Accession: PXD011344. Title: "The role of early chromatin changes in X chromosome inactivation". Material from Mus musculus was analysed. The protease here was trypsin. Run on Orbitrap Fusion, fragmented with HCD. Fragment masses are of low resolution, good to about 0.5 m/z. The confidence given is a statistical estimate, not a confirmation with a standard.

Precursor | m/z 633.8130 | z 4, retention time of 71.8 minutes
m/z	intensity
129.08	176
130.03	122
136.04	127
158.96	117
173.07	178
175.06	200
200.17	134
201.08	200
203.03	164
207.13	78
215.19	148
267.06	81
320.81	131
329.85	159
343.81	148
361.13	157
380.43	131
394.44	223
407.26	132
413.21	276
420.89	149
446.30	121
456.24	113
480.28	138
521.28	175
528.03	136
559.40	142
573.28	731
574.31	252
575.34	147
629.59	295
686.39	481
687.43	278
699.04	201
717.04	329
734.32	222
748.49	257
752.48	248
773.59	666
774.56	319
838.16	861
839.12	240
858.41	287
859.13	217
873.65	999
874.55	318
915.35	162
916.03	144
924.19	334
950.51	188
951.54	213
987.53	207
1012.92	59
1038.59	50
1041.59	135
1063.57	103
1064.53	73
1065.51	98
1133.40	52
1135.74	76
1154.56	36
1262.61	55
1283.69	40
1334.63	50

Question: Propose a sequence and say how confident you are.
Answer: GRFPDLTAELQRWDTAFDHEK (0.99)

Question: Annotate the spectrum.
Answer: 129.08 y1-H2O, 158.96 Imm-W, 207.13 y3²⁺, 343.81 b6²⁺, 361.13 b3, 394.44 b7²⁺, 413.21 y3, 573.28 b5, 574.31 b5+i, 629.59 p-H2O⁴⁺, 686.39 b6, 687.43 b6+i, 717.04 y11²⁺, 773.59 y12²⁺, 838.16 y13²⁺, 858.41 b8, 873.65 y14²⁺, 924.19 y15²⁺, 987.53 b9

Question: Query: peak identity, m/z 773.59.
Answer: For m/z 773.59, the assignment is y12²⁺: the last 12 residues (LQRWDTAFDHEK), charge 2+.

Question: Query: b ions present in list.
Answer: b3, b5, b6, b7, b8 and b9.

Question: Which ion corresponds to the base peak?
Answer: The ion y14²⁺ gives the peak at m/z 873.65; it corresponds to the last 14 residues (AELQRWDTAFDHEK), charge 2+.

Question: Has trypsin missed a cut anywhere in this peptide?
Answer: The chain stayed uncut after R2 and R12, which makes 2.